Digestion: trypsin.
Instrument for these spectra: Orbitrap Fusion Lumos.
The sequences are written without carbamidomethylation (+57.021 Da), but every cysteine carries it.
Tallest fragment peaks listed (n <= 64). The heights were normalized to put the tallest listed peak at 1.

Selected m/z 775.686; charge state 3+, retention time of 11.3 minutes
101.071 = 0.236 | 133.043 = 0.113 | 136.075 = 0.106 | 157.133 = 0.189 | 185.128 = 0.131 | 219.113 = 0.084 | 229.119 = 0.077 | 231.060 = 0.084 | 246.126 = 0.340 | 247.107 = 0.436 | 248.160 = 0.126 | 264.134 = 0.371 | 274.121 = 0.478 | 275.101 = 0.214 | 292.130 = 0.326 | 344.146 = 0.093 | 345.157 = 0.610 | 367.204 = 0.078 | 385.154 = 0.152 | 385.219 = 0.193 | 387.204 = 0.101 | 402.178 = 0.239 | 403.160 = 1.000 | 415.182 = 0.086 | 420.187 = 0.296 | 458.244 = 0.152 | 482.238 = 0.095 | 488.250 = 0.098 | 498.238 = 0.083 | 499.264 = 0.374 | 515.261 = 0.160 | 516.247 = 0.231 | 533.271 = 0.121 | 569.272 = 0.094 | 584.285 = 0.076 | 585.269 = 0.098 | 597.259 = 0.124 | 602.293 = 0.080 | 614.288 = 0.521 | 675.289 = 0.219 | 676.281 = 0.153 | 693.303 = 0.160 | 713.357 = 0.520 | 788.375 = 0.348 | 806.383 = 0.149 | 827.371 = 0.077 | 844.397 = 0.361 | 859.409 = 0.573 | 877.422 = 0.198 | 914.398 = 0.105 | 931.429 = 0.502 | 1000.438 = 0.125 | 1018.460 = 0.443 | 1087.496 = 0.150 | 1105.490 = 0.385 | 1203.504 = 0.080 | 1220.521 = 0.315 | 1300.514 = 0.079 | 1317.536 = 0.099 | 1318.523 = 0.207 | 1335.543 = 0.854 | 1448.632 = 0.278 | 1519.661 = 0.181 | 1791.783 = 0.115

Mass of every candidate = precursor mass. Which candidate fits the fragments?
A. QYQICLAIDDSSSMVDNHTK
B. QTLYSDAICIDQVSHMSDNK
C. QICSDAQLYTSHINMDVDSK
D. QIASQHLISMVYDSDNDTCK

Option A, QYQICLAIDDSSSMVDNHTK. Matched b and y fragment ions: 19 for A, 0 for B, 2 for C and 0 for D.

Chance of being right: 0.99
Identified fragments: y2 at 248.160 | y3 at 385.219 | y4 at 499.264 | y5 at 614.288 | y6 at 713.357 | y7 at 844.397 | y8 at 931.429 | y9 at 1018.460 | y10 at 1105.490 | y11 at 1220.521 | y12 at 1335.543 | y13 at 1448.632 | y14 at 1519.661 | b2 at 292.130 | b3 at 420.187 | b4 at 533.271 | b5 at 693.303 | b6 at 806.383 | b7 at 877.422 | y3-18 at 367.204 | y4-17 at 482.238 | y5-17 at 597.259 | y7-17 at 827.371 | y8-17 at 914.398 | y12-18 at 1317.536 | y12-17 at 1318.523 | b2-18 at 274.121 | b2-17 at 275.101 | b3-18 at 402.178 | b3-17 at 403.160 | b4-18 at 515.261 | b4-17 at 516.247 | b5-18 at 675.289 | b5-17 at 676.281 | b6-18 at 788.375 | b7-18 at 859.409 | a1 at 101.071 | a2 at 264.134 | internal-LA-28 at 157.133 | internal-LA at 185.128 | internal-ID at 229.119 | internal-DD at 231.060 | internal-IDD at 344.146 | internal-CLA at 345.157 | internal-ICL at 387.204 | internal-AIDD at 415.182 | internal-ICLA at 458.244 | immonium C(cam) at 133.043 | immonium Y at 136.075